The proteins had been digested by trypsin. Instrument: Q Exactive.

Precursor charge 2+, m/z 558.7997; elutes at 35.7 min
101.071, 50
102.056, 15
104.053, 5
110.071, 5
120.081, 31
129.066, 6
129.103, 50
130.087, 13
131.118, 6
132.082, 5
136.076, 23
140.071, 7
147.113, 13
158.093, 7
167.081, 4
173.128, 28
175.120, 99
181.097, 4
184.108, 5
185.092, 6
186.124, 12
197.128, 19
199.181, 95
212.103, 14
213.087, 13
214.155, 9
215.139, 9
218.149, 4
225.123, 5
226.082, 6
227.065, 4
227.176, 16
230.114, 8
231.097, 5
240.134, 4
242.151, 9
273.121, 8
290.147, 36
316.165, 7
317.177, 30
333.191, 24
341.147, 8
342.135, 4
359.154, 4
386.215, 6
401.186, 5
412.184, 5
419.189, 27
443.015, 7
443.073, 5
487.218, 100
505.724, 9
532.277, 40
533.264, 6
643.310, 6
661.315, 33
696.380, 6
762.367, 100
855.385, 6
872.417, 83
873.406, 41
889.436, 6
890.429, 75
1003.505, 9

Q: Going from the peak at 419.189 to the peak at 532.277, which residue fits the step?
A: The peaks are 113.088 apart, matching leucine or isoleucine (L/I) with residue mass 113.084.

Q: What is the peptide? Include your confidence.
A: LLQTEIEDR (firm)

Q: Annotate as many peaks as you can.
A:
| m/z | ion |
|---|---|
| 101.071 | imm Q |
| 102.056 | imm E |
| 158.093 | y1-NH3 |
| 175.120 | y1 |
| 199.181 | a2 |
| 212.103 | internal-QT-H2O |
| 213.087 | internal-TE-H2O |
| 214.155 | internal-LQ-CO |
| 227.176 | b2 |
| 230.114 | internal-QT |
| 231.097 | internal-TE |
| 242.151 | internal-LQ |
| 273.121 | y2-NH3 |
| 290.147 | y2 |
| 419.189 | y3 |
| 532.277 | y4 |
| 643.310 | y5-H2O |
| 661.315 | y5 |
| 762.367 | y6 |
| 872.417 | y7-H2O |
| 873.406 | y7-NH3 |
| 890.429 | y7 |
| 1003.505 | y8 |

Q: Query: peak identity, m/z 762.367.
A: m/z 762.367 is due to y6, that is, the last 6 residues (TEIEDR), charge 1+.

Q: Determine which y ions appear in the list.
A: y1, y2, y3, y4, y5, y6, y7 and y8.

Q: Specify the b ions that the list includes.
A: b2.